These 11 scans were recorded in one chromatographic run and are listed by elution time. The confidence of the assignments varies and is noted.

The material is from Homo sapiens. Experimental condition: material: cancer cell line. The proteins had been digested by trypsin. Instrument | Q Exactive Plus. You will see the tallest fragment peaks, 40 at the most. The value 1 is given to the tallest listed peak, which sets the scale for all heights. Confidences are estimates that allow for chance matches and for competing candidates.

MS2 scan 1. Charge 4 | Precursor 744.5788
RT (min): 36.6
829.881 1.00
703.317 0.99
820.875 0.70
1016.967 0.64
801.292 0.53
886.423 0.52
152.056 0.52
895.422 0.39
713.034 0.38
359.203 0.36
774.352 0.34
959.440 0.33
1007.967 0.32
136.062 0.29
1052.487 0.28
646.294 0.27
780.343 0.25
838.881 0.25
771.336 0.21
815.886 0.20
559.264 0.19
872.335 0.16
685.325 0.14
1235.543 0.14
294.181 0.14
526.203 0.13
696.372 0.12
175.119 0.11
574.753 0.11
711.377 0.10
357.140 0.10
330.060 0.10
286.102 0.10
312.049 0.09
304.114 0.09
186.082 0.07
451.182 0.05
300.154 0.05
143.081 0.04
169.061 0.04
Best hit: ESSAAQAGSHATHPGTSVLEGGAAGSMS(+79.97)PSR
ID confidence: 0.90
Close rivals: none found
Calculated mass: 2974.2876 Da; Precursor error: -0.5 ppm; Cleavages seen: 10 of 30; Organism: Homo sapiens; Observed mass: 2974.286 Da; Order not shown by the fragments: E1-S3, A4-H13, P14-V18, E20-G22, G25-M27, P29-S30
Peak assignments: 175.119 -> y1 | 359.203 -> y3 | 526.203 -> y4 | 801.292 -> y7 | 872.335 -> y8 | 304.114 -> b3 | 1235.543 -> b13 | 838.881 -> b18²⁺ | 895.422 -> b19²⁺ | 1016.967 -> b22²⁺ | 1052.487 -> b23²⁺ | 559.264 -> y5-H3PO4 | 646.294 -> y6-H3PO4 | 703.317 -> y7-H3PO4 | 774.352 -> y8-H3PO4 | 959.440 -> y11-H3PO4 | 286.102 -> b3-H2O | 357.140 -> b4-H2O | 771.336 -> b9-H2O | 780.343 -> b17-H2O²⁺ | 829.881 -> b18-H2O²⁺ | 886.423 -> b19-H2O²⁺ | 1007.967 -> b22-H2O²⁺ | 143.081 -> internal AA | 300.154 -> internal LEG

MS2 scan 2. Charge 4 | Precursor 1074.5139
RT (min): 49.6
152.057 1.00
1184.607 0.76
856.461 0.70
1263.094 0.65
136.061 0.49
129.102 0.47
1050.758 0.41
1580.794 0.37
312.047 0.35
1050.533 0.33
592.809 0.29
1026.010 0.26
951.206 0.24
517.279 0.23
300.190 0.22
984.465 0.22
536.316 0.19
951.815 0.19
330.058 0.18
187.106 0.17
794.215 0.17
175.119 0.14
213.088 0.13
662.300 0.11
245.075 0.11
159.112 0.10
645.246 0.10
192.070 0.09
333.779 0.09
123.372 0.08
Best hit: SVLVHAGSQGQSSALLHPSPTNQQAS(+79.97)PVIHYS(+79.97)PTNQQLR
ID confidence: 0.20
Close rivals: SVLVHAGSQGQSSALLHPS(+79.97)PTNQQASPVIHYS(+79.97)PTNQQLR - 0.20; another sequence or form - 0.60
Localization is not certain.
Observed mass: 4294.026 Da
Peak assignments (first sequence): 175.119 -> y1 | 856.461 -> y7 | 662.300 -> y10²⁺ | 187.106 -> b2 | 300.190 -> b3 | 536.316 -> b5 | 1263.094 -> y22-H3PO4²⁺ | 159.112 -> a2

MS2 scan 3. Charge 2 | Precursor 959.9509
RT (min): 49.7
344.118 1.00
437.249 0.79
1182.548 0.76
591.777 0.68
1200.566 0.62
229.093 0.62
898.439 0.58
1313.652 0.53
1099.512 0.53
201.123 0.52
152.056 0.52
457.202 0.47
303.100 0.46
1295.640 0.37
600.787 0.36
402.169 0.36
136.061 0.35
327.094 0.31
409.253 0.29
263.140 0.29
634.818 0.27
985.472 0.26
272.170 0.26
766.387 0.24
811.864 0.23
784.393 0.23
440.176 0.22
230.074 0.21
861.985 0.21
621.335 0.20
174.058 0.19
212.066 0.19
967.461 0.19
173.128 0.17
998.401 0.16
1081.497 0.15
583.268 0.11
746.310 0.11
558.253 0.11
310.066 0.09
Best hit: unassigned
Observed mass: 1917.887 Da

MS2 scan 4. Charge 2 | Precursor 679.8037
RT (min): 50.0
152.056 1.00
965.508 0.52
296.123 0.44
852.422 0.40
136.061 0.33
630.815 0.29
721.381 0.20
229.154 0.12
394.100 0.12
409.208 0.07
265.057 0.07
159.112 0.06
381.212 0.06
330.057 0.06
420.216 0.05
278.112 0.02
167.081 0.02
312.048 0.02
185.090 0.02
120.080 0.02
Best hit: S(+79.97)PEIMSTISGTR
ID confidence: 0.90
Close rivals: none found
Calculated mass: 1357.5949 Da; Precursor error: -1.5 ppm; Cleavages seen: 5 of 11; Organism: Homo sapiens; Observed mass: 1357.593 Da; Order not shown by the fragments: S1-P2, S6-I8, S9-R12
Peak assignments: 420.216 -> y4 | 721.381 -> y7 | 852.422 -> y8 | 965.508 -> y9 | 265.057 -> b2 | 394.100 -> b3 | 167.081 -> b2-H3PO4 | 296.123 -> b3-H3PO4 | 409.208 -> b4-H3PO4 | 630.815 -> parent-H3PO4²⁺

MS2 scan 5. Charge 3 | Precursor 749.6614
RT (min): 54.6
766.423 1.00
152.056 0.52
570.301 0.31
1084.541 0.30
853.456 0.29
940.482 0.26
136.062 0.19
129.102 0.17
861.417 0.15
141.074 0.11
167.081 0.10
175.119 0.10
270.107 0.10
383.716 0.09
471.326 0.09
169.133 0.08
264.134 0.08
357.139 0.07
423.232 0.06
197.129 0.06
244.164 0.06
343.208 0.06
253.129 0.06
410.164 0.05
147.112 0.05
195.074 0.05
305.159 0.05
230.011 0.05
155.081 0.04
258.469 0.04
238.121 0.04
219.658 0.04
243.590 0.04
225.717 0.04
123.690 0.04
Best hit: GTEAS(+79.97)PPQNNSGSSSPVFTFR
ID confidence: 0.75
Close rivals: GT(+79.97)EASPPQNNSGSSSPVFTFR - 0.10
Localization is not certain.
Organism: Homo sapiens; Observed mass: 2245.962 Da
Peak assignments (first sequence): 175.119 -> y1 | 423.232 -> y3 | 570.301 -> y4 | 766.423 -> y6 | 383.716 -> y6²⁺ | 853.456 -> y7 | 940.482 -> y8 | 1084.541 -> y10 | 861.417 -> y16²⁺ | 305.159 -> y2-NH3 | 270.107 -> b3-H2O | 169.133 -> internal PV-CO | 197.129 -> internal PV

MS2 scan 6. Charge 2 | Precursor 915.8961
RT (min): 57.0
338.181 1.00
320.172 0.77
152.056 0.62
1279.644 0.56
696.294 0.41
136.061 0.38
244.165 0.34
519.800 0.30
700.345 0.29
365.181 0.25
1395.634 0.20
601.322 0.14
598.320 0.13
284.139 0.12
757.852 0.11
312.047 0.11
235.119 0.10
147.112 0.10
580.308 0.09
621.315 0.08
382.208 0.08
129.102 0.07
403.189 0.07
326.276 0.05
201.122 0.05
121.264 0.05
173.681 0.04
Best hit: SLHPWYGIT(+79.97)PTSS(+79.97)PK
ID confidence: 0.30
Close rivals: SLHPWYGIT(+79.97)PTS(+79.97)SPK - 0.20; SLHPWY(+79.97)GITPTSS(+79.97)PK - 0.15; SLHPWY(+79.97)GITPTS(+79.97)SPK - 0.10; another sequence or form - 0.25
Localization is not certain.
Observed mass: 1829.778 Da
Peak assignments (first sequence): 147.112 -> y1 | 244.165 -> y2 | 696.294 -> y6 | 201.122 -> b2 | 338.181 -> b3 | 621.315 -> b5 | 129.102 -> y1-H2O | 598.320 -> y6-H3PO4 | 1395.634 -> y12-H3PO4 | 320.172 -> b3-H2O | 235.119 -> internal HP | 284.139 -> internal PW

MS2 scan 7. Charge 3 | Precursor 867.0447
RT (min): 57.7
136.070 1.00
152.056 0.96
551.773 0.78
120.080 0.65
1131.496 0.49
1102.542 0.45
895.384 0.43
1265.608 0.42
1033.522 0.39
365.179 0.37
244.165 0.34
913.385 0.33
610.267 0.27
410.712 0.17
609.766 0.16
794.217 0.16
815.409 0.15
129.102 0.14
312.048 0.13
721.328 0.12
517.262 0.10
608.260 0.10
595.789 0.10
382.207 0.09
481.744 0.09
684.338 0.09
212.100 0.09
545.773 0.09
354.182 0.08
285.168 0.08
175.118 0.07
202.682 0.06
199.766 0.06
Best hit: RQS(+79.97)FGGSLFAYSPGGAHGMLSS(+79.97)PK
ID confidence: 0.40
Close rivals: RQS(+79.97)FGGSLFAYSPGGAHGMLS(+79.97)SPK - 0.20; RQSFGGS(+79.97)LFAYSPGGAHGMLSS(+79.97)PK - 0.10; RQS(+79.97)FGGSLFAYS(+79.97)PGGAHGMLSSPK - 0.10; another sequence or form - 0.20
Localization is not certain.
Observed mass: 2598.112 Da
Peak assignments (first sequence): 244.165 -> y2 | 609.766 -> y12²⁺ | 285.168 -> b2 | 913.385 -> b8 | 1131.496 -> b10 | 129.102 -> y1-H2O | 354.182 -> b3-H3PO4 | 815.409 -> b8-H3PO4 | 895.384 -> b8-H2O | 481.744 -> b9-H3PO4²⁺ | 1033.522 -> b10-H3PO4 | 517.262 -> b10-H3PO4²⁺ | 212.100 -> internal PGG | 120.080 -> F immonium

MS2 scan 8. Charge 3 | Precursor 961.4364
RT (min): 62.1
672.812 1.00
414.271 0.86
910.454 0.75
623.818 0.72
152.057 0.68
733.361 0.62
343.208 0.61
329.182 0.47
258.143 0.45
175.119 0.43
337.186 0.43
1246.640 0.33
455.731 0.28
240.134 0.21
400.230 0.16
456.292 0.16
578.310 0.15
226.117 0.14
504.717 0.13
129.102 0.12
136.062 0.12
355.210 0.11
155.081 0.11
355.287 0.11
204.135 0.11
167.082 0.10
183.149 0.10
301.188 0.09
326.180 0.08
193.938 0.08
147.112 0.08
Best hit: ASVAVSSFEHAGPSLPGLS(+79.97)PGAC(+57.02)S(+79.97)LPAR
ID confidence: 0.85
Close rivals: another sequence or form - 0.15
Calculated mass: 2881.2871 Da; Precursor error: +0.1 ppm; Cleavages seen: 6 of 27; Organism: Homo sapiens; Observed mass: 2881.287 Da; Order not shown by the fragments: A1-V3, V5-S19, P20-S24, P26-A27
Peak assignments: 175.119 -> y1 | 343.208 -> y3 | 456.292 -> y4 | 504.717 -> y9²⁺ | 258.143 -> b3 | 329.182 -> b4 | 326.180 -> y3-NH3 | 910.454 -> y9-H3PO4 | 455.731 -> y9-H3PO4²⁺ | 672.812 -> y13-H3PO4²⁺ | 240.134 -> b3-H2O | 301.188 -> a4 | 155.081 -> internal GP | 226.117 -> internal AGP

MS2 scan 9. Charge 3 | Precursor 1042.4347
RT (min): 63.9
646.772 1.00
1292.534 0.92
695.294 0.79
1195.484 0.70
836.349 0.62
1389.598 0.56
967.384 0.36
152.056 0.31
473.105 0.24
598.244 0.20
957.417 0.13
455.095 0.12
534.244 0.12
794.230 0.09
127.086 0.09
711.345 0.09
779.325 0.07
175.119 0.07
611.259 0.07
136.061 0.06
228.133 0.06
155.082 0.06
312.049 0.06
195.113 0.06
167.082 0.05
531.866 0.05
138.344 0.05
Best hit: GAINMGDAFS(+79.97)PAPAGNQGPPPMMGMNMNNR
ID confidence: 0.90
Close rivals: none found
Calculated mass: 3124.2847 Da; Precursor error: -0.8 ppm; Cleavages seen: 9 of 29; Organism: Homo sapiens; Observed mass: 3124.282 Da; Order not shown by the fragments: G1-A12, P13-G18, P21-M22, M25-N26, M27-N29
Peak assignments: 175.119 -> y1 | 534.244 -> y4 | 779.325 -> y6 | 836.349 -> y7 | 967.384 -> y8 | 1195.484 -> y10 | 598.244 -> y10²⁺ | 1292.534 -> y11 | 646.772 -> y11²⁺ | 1389.598 -> y12 | 695.294 -> y12²⁺ | 957.417 -> y18²⁺ | 127.086 -> internal GP-CO | 155.082 -> internal GP | 195.113 -> internal PP | 228.133 -> internal IN

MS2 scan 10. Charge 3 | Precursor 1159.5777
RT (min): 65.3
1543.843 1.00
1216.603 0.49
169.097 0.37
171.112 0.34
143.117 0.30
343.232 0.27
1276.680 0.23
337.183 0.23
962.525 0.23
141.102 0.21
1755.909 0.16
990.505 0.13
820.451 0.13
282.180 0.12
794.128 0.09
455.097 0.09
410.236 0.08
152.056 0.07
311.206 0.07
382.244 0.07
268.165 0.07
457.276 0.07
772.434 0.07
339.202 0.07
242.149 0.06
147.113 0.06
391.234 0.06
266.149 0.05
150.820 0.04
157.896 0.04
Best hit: GIAPAPALSVS(+79.97)PQNNHSPDPGLSNLAASYLNPVK
ID confidence: 0.70
Close rivals: GIAPAPALS(+79.97)VSPQNNHSPDPGLSNLAASYLNPVK - 0.15; GIAPAPALSVSPQNNHS(+79.97)PDPGLSNLAASYLNPVK - 0.05
Localization is not certain.
Organism: Homo sapiens; Observed mass: 3475.711 Da
Peak assignments (first sequence): 147.113 -> y1 | 343.232 -> y3 | 457.276 -> y4 | 820.451 -> y7 | 962.525 -> y9 | 1276.680 -> y12 | 1543.843 -> y15 | 772.434 -> y15²⁺ | 1755.909 -> y17 | 990.505 -> y19²⁺ | 171.112 -> b2 | 242.149 -> b3 | 339.202 -> b4 | 410.236 -> b5 | 143.117 -> a2 | 311.206 -> a4 | 382.244 -> a5 | 141.102 -> internal AP-CO | 169.097 -> internal AP | 266.149 -> internal PAP | 268.165 -> internal PGL | 282.180 -> internal IAP | 337.183 -> internal APAP

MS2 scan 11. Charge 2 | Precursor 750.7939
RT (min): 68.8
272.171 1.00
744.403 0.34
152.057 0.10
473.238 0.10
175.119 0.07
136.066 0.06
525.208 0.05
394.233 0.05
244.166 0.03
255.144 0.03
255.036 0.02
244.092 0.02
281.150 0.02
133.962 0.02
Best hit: SS(+79.97)SSFT(+79.97)PFIDPR
ID confidence: 0.30
Close rivals: S(+79.97)SSSFT(+79.97)PFIDPR - 0.20; SSS(+79.97)SFT(+79.97)PFIDPR - 0.10; SS(+79.97)SS(+79.97)FTPFIDPR - 0.10; another sequence or form - 0.30
Localization is not certain.
Observed mass: 1499.573 Da
Peak assignments (first sequence): 175.119 -> y1 | 272.171 -> y2 | 744.403 -> y6 | 255.036 -> b2 | 255.144 -> y2-NH3 | 244.092 -> b3-H3PO4 | 473.238 -> internal PFID